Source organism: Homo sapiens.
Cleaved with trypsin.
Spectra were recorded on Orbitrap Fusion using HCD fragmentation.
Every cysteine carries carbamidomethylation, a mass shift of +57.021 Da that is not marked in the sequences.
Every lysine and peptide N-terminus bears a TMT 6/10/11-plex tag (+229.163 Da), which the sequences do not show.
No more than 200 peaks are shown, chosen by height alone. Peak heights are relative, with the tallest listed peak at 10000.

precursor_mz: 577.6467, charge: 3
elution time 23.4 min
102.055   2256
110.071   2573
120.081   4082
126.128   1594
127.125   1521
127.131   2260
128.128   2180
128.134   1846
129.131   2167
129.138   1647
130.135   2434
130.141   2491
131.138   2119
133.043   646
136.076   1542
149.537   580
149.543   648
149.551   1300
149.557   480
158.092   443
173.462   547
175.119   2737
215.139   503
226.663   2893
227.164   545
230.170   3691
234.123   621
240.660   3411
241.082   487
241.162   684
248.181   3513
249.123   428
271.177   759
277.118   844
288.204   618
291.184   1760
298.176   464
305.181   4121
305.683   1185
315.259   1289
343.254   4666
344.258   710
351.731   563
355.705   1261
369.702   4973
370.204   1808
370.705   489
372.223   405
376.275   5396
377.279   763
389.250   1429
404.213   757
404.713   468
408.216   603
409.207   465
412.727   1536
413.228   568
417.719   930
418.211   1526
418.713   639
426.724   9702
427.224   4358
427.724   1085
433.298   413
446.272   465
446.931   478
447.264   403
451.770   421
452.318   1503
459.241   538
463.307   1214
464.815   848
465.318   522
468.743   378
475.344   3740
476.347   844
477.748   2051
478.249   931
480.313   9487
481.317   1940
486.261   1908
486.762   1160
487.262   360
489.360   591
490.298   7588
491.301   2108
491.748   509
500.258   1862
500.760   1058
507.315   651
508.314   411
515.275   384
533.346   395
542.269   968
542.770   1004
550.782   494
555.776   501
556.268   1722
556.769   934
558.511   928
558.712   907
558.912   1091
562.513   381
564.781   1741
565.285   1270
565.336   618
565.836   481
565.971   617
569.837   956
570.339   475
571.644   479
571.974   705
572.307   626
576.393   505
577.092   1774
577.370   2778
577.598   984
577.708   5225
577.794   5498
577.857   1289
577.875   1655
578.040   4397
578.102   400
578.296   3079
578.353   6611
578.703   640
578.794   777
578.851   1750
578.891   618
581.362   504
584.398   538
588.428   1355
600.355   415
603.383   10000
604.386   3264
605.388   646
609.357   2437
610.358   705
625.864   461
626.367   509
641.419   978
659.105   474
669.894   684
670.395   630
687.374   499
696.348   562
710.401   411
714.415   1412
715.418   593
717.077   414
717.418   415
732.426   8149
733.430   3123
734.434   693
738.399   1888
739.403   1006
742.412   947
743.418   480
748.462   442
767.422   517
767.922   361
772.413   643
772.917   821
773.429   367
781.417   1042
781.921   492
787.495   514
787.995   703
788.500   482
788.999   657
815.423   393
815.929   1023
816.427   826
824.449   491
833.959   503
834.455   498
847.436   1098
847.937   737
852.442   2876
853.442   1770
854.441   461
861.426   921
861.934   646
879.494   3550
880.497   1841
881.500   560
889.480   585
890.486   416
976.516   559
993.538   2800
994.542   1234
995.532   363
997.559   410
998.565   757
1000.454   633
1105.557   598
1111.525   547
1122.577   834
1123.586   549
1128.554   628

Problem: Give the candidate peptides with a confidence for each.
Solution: LHEENFEITTLR
Assignment confidence: secure

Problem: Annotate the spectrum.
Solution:
y5: 603.383
b5++: 426.724
b2: 480.313
y6: 732.426
y4: 490.298
b4++: 369.702
b1: 343.254
b5++ 13C: 427.224
b3++: 305.181
imm. F: 120.081
whole tag: 230.170
y7: 879.494
b2++: 240.660
y5 13C: 604.386
y6 13C: 733.430
b5: 852.442
y8: 993.538
y1: 175.119
imm. H: 110.071
tag reporter: 130.141
b3: 609.357
tag reporter: 130.135
tag reporter: 127.131
imm. E: 102.055
tag reporter: 128.128
tag reporter: 129.131
tag reporter: 131.138
y4 13C: 491.301
b2 13C: 481.317
b4: 738.399
b6++: 500.258
tag reporter: 128.134
y7 13C: 880.497
b4++ 13C: 370.204
b5 13C: 853.442
b7++: 564.781
b7-NH3++: 556.268
tag reporter: 129.138
tag reporter: 126.128
b5-NH3++: 418.211
tag reporter: 127.125
a2: 452.318
y3: 389.250
y6-H2O: 714.415
a1: 315.259
b7++ 13C: 565.285
y8 13C: 994.542
b3++ 13C: 305.683
b5++ 13C2: 427.724
b6++ 13C: 500.760
b4 13C: 739.403
b7-NH3++ 13C: 556.769
b5-H2O++: 417.719
int FE: 277.118
y9: 1122.577
y2-NH3: 271.177
b1 13C: 344.258
parent-NH3+++: 571.974
b3 13C: 610.358
y6 13C2: 734.434
b2++ 13C: 241.162
y5 13C2: 605.388
b5-NH3++ 13C: 418.713
b7: 1128.554
parent-NH3+++ 13C: 572.307
y2: 288.204
y9-NH3: 1105.557
y6-H2O 13C: 715.418
y7 13C2: 881.500
y8-NH3: 976.516
y9 13C: 1123.586
b7-NH3: 1111.525
b6-NH3++: 491.748
a3: 581.362
int IT: 215.139
b7-H2O++: 555.776
a5: 824.449
b4++ 13C2: 370.705
parent-H2O+++: 571.644
b5 13C2: 854.441
y1-NH3: 158.092
int FE-CO: 249.123
a4: 710.401
y3-NH3: 372.223

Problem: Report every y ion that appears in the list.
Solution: y1, y2, y3, y4, y5, y6, y7, y8 and y9.